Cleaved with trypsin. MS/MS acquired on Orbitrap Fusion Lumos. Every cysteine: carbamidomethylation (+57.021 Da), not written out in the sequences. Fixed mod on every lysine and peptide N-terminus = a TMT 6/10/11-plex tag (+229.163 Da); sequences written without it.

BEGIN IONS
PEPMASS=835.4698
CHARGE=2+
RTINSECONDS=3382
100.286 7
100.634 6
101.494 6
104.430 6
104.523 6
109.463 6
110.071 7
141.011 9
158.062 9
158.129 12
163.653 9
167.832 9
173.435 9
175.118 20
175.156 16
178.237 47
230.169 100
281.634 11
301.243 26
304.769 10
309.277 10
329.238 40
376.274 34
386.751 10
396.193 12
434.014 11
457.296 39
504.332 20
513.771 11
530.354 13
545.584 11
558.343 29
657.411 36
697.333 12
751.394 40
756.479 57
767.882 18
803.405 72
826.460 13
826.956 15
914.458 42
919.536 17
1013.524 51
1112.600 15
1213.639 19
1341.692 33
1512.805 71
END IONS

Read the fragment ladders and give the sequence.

With m/z 835.4698 and charge 2+, the precursor has a neutral mass of 1668.925 Da.

Beginning at water plus a proton (19.018), read the y ions from the C-terminus:
y1 376.274: +357.256 = K(+229.16)
y(n) 504.332: +128.058 = a mass that would fit Q, or A + G
y(n) 751.394: +247.062 = a mass that would fit C(+57.02) + S
y(n) 914.458: +163.064 = Y
y(n) 1013.524: +99.066 = V
y(n) 1112.600: +99.076 = V
y(n) 1213.639: +101.039 = T
y(n) 1341.692: +128.053 = Q
MH+ minus the last y ion: 328.24 = V with the terminal +229.16

b series, reading in from the N-terminus, initial value a proton (1.007):
b1 329.238: +328.231 = V with the terminal +229.16
b2 457.296: +128.058 = Q
b3 558.343: +101.047 = T
b4 657.411: +99.068 = V
b5 756.479: +99.068 = V
b6 919.536: +163.057 = Y

Result: VQTVVY<247.062><128.058>K, incomplete where a mass is shown.

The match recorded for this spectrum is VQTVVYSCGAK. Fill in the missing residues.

247.062 = SC(cam) (calculated 247.063)
128.058 = GA (calculated 128.059)
The peptide's calculated mass is 1668.927 Da.

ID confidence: 99%
Ions assigned: 230.169 (tag ion) | 301.243 (a1) | 329.238 (b1) | 376.274 (y1) | 457.296 (b2) | 504.332 (y3) | 558.343 (b3) | 657.411 (b4) | 751.394 (y5) | 756.479 (b5) | 826.460 (p-H2O 2+) | 826.956 (p-NH3 2+) | 914.458 (y6) | 919.536 (b6) | 1013.524 (y7) | 1112.600 (y8) | 1213.639 (y9) | 1341.692 (y10)